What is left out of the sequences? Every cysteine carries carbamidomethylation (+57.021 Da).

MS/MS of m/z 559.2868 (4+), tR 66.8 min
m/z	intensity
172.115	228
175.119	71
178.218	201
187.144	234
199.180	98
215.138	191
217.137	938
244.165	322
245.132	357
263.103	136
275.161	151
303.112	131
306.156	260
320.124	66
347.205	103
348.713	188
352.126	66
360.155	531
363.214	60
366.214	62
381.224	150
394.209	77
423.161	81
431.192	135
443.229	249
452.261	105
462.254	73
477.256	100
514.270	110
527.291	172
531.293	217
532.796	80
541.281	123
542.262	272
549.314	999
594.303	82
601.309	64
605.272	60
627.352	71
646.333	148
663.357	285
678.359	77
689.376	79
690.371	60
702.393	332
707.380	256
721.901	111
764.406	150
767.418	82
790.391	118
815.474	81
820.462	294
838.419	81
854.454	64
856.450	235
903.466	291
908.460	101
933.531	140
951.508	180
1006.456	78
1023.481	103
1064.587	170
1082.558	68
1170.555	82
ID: MLINQHTLIFDGSTNPAHPK
Estimated confidence: 0.99
Chemical formula: C99H156N28O29S | Theoretical neutral mass: 2233.1314 Da | Explained intensity: 43% | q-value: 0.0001 | Stretches of unproven order: M1-L2, I3-T7, G12-S13, P19-K20
Fragment assignments:
217.137  a2+
244.165  y2+
245.132  b2+
275.161  y5++
306.156  internal-PAH
320.124  internal-FDG
363.214  y3-H2O+
381.224  y3+
452.261  y4+
532.796  b9++
549.314  y5+
646.333  y6-NH3+
663.357  y6+
764.406  y7+
838.419  b7+
908.460  y9+
951.508  b8+
1006.456  y10-NH3+
1023.481  y10+
1064.587  b9+
1170.555  y11+

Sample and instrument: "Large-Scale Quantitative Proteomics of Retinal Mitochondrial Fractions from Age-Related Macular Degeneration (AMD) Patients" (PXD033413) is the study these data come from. The analysed material came from Homo sapiens. Sample conditions: material: retinal pigment epithelium, organelle-enriched fraction; clinical group: early AMD (Minnesota Grading System stage 2). Proteins were cut into peptides with trypsin. Data acquired on Orbitrap Fusion Lumos.